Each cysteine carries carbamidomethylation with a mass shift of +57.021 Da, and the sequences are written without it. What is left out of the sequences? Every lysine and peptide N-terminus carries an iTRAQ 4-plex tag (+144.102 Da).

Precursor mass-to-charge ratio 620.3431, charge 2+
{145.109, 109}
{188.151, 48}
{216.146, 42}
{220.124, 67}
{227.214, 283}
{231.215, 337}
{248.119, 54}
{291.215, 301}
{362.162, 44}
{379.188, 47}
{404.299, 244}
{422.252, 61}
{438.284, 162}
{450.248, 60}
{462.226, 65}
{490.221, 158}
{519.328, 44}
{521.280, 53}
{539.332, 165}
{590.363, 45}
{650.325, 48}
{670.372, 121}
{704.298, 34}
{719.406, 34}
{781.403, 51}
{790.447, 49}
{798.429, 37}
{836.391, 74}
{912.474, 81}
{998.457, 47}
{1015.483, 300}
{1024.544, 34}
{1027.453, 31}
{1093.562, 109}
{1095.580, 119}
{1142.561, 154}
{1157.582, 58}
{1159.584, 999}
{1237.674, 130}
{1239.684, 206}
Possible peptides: {"ASFAEADLK": 0.99}
Chemical formula: C50[13C]6H90N12[15N]2O17; Theoretical neutral mass: 1238.6750 Da; Mass error: -2.7 ppm; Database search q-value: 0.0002; Species: Neisseria gonorrhoeae; Order not shown by the fragments: S2-F3
Fragment annotation: y(1) 291.22; y(2) 404.30; precursor 1239.68; whole tag 145.11; b(7) 836.39; a(3) 422.25; b(3) 450.25; b(4) 521.28; y(6) 790.45; b(5) 650.33; a(1) 188.15; y(4) 590.36; y(3) 519.33; b(1) 216.15; y(5) 719.41; y(8) 1024.54

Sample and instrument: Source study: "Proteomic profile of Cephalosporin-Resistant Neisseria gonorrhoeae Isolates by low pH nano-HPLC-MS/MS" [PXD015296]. The sample material stems from Neisseria gonorrhoeae. Experimental condition: material: cells; medium: GC agar; time: 20 h growth; extract: whole-cell lysate, tryptic peptides; itraq channels: reference strain ATCC 49226 (114) and three cephalosporin-resistant clinical isolates (115, 116, 117). Cleaved with trypsin. Analysis was carried out on Q Exactive.